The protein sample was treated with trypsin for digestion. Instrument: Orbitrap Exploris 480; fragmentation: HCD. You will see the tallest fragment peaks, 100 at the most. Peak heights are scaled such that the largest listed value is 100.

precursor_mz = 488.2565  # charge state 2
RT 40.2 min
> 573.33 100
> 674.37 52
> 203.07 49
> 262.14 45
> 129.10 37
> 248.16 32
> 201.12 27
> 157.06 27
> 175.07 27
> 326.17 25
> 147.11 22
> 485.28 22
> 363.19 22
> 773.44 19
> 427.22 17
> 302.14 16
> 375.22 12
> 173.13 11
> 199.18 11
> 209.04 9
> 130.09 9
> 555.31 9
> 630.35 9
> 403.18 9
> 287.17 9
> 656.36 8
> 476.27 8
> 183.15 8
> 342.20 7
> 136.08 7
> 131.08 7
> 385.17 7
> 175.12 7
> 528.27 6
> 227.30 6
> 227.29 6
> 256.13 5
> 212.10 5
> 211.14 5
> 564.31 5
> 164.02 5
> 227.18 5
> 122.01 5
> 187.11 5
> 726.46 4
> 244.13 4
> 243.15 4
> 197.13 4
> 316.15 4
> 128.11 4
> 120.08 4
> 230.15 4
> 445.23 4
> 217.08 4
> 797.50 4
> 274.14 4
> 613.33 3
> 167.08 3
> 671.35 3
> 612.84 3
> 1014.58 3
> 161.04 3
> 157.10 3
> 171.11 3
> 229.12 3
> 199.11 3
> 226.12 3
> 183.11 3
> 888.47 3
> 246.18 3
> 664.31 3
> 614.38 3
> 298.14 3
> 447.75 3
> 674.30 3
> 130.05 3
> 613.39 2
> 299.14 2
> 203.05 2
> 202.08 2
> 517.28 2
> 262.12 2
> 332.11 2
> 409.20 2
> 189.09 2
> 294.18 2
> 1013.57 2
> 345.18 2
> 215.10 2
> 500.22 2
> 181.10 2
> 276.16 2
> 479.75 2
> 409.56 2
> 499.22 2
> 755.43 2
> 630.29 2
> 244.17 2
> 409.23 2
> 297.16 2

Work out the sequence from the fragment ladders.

Precursor: m/z 488.2565; charge: 2+; neutral mass: 974.498 Da.

In the y series, reading runs from the C-terminus and begins at water plus a proton (19.018):
y1 147.11: +128.09 = K
y2 248.16: +101.05 = T
y3 363.19: +115.03 = D
y4 476.27: +113.08 = L/I
y5 573.33: +97.06 = P
y6 674.37: +101.04 = T
y7 773.44: +99.07 = V
y8 888.47: +115.03 = D
MH+ exceeds the last y ion by 87.04, corresponding to S

b series, read from the N-terminus, beginning at a proton (1.007):
b2 203.07: +202.06 = possibly A + M, or D + S (order not shown)
b3 302.14: +99.07 = V
b4 403.18: +101.04 = T

Matched peptide: SDVTPLDTK. Calculated mass: 974.492 Da. The masses do not tell L from I, so that choice is not read from the ladders.

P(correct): 0.90
Explained peaks:
ion	m/z
y1+	147.11
y2+	248.16
y3+	363.19
y4+	476.27
y5+	573.33
y5++	287.17
y6+	674.37
y7+	773.44
y8+	888.47
b2+	203.07
b3+	302.14
b4+	403.18
y1-H2O+	129.10
y1-NH3+	130.09
y2-H2O+	230.15
y3-H2O+	345.18
y5-H2O+	555.31
y6-H2O+	656.36
y7-H2O+	755.43
b4-H2O+	385.17
a2+	175.07
a3+	274.14
p-NH3++	479.75
int(TP-CO)	171.11
int(VT-CO)	173.13
int(TP-H2O)	181.10
int(VT-H2O)	183.11
int(PL-CO)	183.15
int(DV-CO)	187.11
int(DT-CO)	189.09
int(TP)	199.11
int(VT)	201.12
int(PL)	211.14
int(DV)	215.10
int(DT)	217.08
int(LD)	229.12
int(DVT-H2O)	298.14
int(DVT)	316.15
int(PLD)	326.17
int(TPLD)	427.22